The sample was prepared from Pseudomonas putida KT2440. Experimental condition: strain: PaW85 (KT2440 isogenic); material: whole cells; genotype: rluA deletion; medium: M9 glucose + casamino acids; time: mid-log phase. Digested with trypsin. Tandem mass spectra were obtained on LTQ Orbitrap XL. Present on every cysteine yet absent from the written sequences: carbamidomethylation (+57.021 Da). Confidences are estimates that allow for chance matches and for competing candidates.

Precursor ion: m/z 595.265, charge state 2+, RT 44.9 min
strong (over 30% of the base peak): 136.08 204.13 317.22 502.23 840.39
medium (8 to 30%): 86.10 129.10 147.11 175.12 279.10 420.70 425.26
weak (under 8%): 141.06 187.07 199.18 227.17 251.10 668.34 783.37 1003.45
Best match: ADYGDQDHLR
Reliability: firm
Modifications: none; Chemical formula: C49H72N16O19; Monoisotopic mass: 1188.5160 Da; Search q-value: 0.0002; Protein match: N5-carboxyaminoimidazole ribonucleotide synthase (purK, Q88C48); Position in protein: 46-55; Neutral mass: 1188.515 Da
Ion assignments:
imm L/I 86.10
imm Y 136.08
y1 175.12
b2 187.07
int(DY-CO) 251.10
int(DY) 279.10
y7++ 420.70
y3 425.26
y8++ 502.23
y5 668.34
y6 783.37
y7 840.39
y8 1003.45